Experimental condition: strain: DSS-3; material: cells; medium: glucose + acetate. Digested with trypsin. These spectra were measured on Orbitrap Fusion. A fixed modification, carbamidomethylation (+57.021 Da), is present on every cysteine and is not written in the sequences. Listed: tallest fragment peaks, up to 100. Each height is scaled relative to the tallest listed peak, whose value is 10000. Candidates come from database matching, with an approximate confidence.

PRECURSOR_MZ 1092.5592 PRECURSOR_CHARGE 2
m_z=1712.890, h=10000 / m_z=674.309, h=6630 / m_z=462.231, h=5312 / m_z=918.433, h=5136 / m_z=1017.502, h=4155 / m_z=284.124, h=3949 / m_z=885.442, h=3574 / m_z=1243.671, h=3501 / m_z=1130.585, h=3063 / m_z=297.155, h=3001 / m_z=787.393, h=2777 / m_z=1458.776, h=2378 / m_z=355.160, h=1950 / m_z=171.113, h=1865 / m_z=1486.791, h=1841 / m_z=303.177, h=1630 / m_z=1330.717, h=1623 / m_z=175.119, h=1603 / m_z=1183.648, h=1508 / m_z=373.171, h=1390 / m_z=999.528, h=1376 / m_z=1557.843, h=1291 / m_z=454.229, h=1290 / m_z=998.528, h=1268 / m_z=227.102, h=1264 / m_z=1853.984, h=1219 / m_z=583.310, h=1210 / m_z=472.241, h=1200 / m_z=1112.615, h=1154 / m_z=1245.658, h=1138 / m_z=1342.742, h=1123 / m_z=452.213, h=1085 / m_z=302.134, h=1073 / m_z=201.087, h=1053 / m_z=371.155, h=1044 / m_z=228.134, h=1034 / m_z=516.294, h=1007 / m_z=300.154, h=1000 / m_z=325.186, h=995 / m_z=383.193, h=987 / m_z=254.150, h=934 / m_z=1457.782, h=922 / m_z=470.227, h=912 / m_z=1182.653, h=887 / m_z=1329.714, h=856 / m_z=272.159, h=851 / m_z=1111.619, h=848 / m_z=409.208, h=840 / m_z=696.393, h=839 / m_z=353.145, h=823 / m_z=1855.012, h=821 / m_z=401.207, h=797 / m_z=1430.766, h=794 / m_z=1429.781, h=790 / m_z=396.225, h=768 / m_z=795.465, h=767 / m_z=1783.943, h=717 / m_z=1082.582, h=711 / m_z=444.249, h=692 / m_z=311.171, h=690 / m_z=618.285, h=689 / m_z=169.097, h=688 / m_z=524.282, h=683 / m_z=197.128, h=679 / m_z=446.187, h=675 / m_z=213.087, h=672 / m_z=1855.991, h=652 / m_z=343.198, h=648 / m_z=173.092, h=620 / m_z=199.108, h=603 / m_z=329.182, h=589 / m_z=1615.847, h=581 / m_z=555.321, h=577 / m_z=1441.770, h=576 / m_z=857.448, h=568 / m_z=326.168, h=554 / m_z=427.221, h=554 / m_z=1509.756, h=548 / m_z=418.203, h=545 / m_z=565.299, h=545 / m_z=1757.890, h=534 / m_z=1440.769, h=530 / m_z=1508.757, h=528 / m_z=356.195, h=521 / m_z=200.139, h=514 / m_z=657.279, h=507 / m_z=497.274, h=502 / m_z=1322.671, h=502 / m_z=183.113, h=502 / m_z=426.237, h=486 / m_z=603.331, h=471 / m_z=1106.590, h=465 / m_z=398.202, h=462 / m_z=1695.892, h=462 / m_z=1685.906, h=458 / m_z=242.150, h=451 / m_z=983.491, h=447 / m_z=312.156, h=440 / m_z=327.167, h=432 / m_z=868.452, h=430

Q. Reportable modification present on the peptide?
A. No, nothing to report.

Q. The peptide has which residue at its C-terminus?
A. Arginine [R].

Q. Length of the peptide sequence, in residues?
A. It has 21 residues.

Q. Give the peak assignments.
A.
y_1: 175.119
y_4: 462.231
y_6: 674.309
y_7: 787.393
y_8: 918.433
y_9: 1017.502
y_10: 1130.585
y_11: 1243.671
y_12: 1342.742
y_13: 1429.781
y_14: 1486.791
y_15: 1615.847
y_16: 1712.890
b_2: 171.113
b_3: 300.154
b_4: 401.207
b_5: 472.241
y_6-NH3: 657.279
b_4-H2O: 383.193
b_5-H2O: 454.229
a_3: 272.159
a_5: 444.249
AP internal: 169.097
TA internal: 173.092
PE-CO internal: 199.108
AE internal: 201.087
PD internal: 213.087
PE internal: 227.102
PEG internal: 284.124
AET internal: 302.134
LPD internal: 326.168
APEG internal: 355.160
PEGS internal: 371.155
AETA internal: 373.171
LPDT internal: 427.221
PEGSV internal: 470.227
PEGSVL internal: 583.310

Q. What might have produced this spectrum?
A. VAETAPEGSVLLVMLPDTGER (0.99)